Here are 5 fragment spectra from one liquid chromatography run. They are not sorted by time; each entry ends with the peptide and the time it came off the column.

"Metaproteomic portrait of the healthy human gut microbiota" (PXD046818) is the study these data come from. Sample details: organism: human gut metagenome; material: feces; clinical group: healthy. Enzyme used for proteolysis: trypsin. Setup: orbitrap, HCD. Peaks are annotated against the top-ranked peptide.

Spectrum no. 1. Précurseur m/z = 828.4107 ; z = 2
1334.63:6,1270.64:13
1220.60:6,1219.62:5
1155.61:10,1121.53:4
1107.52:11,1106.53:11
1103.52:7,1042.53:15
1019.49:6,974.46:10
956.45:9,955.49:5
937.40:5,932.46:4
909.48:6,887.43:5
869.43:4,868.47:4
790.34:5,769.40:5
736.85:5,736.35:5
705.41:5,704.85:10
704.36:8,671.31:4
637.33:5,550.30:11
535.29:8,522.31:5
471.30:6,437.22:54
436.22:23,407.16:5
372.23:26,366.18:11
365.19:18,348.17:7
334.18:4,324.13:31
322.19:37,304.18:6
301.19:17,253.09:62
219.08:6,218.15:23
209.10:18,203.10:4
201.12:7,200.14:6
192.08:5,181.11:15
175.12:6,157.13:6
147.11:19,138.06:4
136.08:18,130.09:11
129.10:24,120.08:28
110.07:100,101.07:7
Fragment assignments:
147.11 y1 +K
218.15 y2 +A
365.19 y3 +M[Oxidation]
436.22 y4 +A
535.29 y5 +V
769.40 y7 +SF
932.46 y8 +Y
1019.49 y9 +S
1106.53 y10 +S
1219.62 y11 +I
1334.63 y12 +D
736.35 y13++ +H
322.19 b3 +IAH
437.22 b4 +D
550.30 b5 +I
637.33 b6 +S
887.43 b8 +SY
974.46 b9 +S
1121.53 b10 +F
1220.60 b11 +V
129.10 y1-H2O
130.09 y1-NH3
200.14 y2-H2O
201.12 y2-NH3
301.19 y3-CH4SO
372.23 y4-CH4SO
471.30 y5-CH4SO
955.49 y9-CH4SO
1042.53 y10-CH4SO
1155.61 y11-CH4SO
1270.64 y12-CH4SO
704.36 y13-CH4SO++
304.18 b3-H2O
869.43 b8-H2O
956.45 b9-H2O
1103.52 b10-H2O
157.13 a2
522.31 a5
181.11 int AH-CO
209.10 int AH
219.08 int AM[Oxidation]
253.09 int HD
324.13 int AHD
334.18 int SFV
366.18 int HDI
110.07 imm H
120.08 imm F
136.08 imm Y
704.85 y13-CH4SO++ isotope
736.85 y13++ isotope
1107.52 y10 isotope
Sequence: IAHDISSYSFVAM[Oxidation]AK - 0.99
RT: 158.8 min

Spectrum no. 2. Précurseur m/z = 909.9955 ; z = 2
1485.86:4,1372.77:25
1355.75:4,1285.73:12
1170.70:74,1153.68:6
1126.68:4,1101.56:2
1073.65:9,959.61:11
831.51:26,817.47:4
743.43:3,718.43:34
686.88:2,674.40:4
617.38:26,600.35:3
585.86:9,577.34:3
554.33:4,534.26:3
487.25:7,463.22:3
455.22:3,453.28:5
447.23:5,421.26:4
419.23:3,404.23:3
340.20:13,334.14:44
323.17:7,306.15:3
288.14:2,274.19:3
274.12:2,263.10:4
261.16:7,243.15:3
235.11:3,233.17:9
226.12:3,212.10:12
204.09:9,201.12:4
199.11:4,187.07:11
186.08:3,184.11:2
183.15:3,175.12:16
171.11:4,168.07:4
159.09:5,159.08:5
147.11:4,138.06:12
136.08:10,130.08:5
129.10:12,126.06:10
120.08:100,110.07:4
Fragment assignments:
175.12 y1 +R
274.19 y2 +V
421.26 y3 +F
617.38 y5 +PV
718.43 y6 +T
831.51 y7 +I
959.61 y8 +K
1073.65 y9 +N
1170.70 y10 +P
585.86 y10++
1285.73 y11 +D
1372.77 y12 +S
686.88 y12++
1485.86 y13 +L
743.43 y13++
187.07 b2 +AD
334.14 b3 +F
447.23 b4 +L
534.26 b5 +S
1101.56 b10
404.23 y3-NH3
600.35 y5-NH3
1153.68 y10-NH3
577.34 y10-NH3++
159.08 a2
306.15 a3
419.23 a4
171.11 int TP-CO
184.11 int PN-CO
199.11 int TP
201.12 int LS
212.10 int PN
233.17 int FL-CO
235.11 int DF-CO
243.15 int NK
261.16 int FL
263.10 int DF
340.20 int PNK
453.28 int PNKI
455.22 int DPNK
463.22 int DFLS
554.33 int PNKIT
120.08 imm F
Sequence: ADFLSDPNKITPVFVR - 0.99
RT: 213.4 min

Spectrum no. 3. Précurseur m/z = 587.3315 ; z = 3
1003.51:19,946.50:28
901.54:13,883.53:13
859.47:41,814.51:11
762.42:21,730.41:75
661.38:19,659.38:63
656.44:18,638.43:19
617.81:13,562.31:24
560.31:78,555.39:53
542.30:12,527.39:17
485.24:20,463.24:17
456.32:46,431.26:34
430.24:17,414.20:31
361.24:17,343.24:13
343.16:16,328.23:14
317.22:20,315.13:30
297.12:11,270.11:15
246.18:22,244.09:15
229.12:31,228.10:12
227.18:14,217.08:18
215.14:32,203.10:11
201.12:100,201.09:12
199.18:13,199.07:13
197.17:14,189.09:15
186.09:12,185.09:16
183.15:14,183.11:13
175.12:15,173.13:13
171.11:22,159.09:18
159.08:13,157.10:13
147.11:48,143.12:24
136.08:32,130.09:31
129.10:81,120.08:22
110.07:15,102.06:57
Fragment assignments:
147.11 y1 +K
246.18 y2 +V
317.22 y3 +A
431.26 y4 +N
560.31 y5 +E
659.38 y6 +V
730.41 y7 +A
946.50 y9 +SE
1003.51 y10 +G
343.24 b3 +KTL
456.32 b4 +L
555.39 b5 +V
656.44 b6 +T
814.51 b8 +TG
901.54 b9 +S
129.10 y1-H2O
130.09 y1-NH3
542.30 y5-H2O
638.43 b6-H2O
883.53 b9-H2O
527.39 a5
143.12 int AV-CO
159.08 int TG
171.11 int AV
173.13 int VT-CO
183.11 int VT-H2O
185.09 int TT-H2O
186.09 int NA
189.09 int SE-CO
199.07 int SE-H2O
199.18 int LL-CO
201.09 int EA
201.12 int VT
203.10 int TT
215.14 int TL
217.08 int SE
227.18 int LL
229.12 int VE
244.09 int EN
297.12 int ENA-H2O
315.13 int ENA
328.23 int TLL
343.16 int VEN
414.20 int AVEN
102.06 imm E
Sequence: KTLLVTTGSEAVENAVK - 0.99
RT: 160.6 min

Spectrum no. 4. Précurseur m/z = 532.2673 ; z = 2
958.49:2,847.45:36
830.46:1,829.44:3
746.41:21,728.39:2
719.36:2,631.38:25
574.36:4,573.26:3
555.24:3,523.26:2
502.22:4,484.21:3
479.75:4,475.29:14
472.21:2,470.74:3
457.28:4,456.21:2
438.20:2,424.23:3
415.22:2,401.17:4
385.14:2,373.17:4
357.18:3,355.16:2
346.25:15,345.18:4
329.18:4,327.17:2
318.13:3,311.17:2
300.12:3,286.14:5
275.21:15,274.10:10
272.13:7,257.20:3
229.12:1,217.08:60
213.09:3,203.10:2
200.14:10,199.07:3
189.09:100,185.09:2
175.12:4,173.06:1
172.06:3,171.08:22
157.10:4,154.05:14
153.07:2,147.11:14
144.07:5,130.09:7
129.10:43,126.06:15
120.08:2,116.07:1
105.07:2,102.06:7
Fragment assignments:
147.11 y1 +K
275.21 y2 +K
346.25 y3 +A
475.29 y4 +E
574.36 y5 +V
631.38 y6 +G
746.41 y7 +D
847.45 y8 +T
424.23 y8++
217.08 b2 +SE
318.13 b3 +T
129.10 y1-H2O
130.09 y1-NH3
257.20 y2-H2O
457.28 y4-H2O
728.39 y7-H2O
829.44 y8-H2O
415.22 y8-H2O++
958.49 y9-H2O
479.75 y9-H2O++
199.07 b2-H2O
300.12 b3-H2O
189.09 a2
523.26 p-H2O++
157.10 int GV
173.06 int DG
200.14 int AK
229.12 int VE
272.13 int DGV
274.10 int TDG
286.14 int GVE
311.17 int EAK-H2O
329.18 int EAK
357.18 int GVEA
373.17 int TDGV
401.17 int DGVE
102.06 imm E
Sequence: SETDGVEAKK - 0.99
RT: 46.9 min

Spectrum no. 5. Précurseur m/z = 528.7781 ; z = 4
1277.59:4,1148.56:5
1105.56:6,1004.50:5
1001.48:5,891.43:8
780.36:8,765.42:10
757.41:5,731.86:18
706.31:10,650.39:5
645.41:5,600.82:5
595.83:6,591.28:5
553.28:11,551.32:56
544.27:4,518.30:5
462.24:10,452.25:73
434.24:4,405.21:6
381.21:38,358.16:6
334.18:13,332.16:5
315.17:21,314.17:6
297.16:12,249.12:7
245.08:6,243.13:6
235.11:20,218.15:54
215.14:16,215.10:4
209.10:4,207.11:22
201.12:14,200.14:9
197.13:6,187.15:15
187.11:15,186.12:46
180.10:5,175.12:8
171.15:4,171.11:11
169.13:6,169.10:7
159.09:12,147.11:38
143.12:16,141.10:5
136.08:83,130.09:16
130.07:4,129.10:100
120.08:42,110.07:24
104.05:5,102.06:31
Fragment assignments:
147.11 y1 +K
218.15 y2 +A
381.21 y3 +Y
452.25 y4 +A
551.32 y5 +V
650.39 y6 +V
765.42 y7 +D
186.12 b2 +GK
315.17 b3 +E
462.24 b4 +F
591.28 b5 +E
706.31 b6 +D
891.43 b8 +GK
1004.50 b9 +L
1105.56 b10 +T
553.28 b10++
731.86 b13++ +LED
129.10 y1-H2O
130.09 y1-NH3
200.14 y2-H2O
201.12 y2-NH3
434.24 y4-H2O
169.10 b2-NH3
297.16 b3-H2O
544.27 b10-H2O++
600.82 b11-H2O++
143.12 int VA-CO
171.11 int VA
187.11 int DV-CO
187.15 int LT-CO
197.13 int LT-H2O
207.11 int AY-CO
215.10 int DV
215.14 int LT
235.11 int AY
243.13 int LE
245.08 int ED
314.17 int DVV
334.18 int VAY
358.16 int LED
405.21 int KEF
102.06 imm E
120.08 imm F
136.08 imm Y
Sequence: GKEFEDGKLTLEDVVAYAK - 0.99
RT: 204.9 min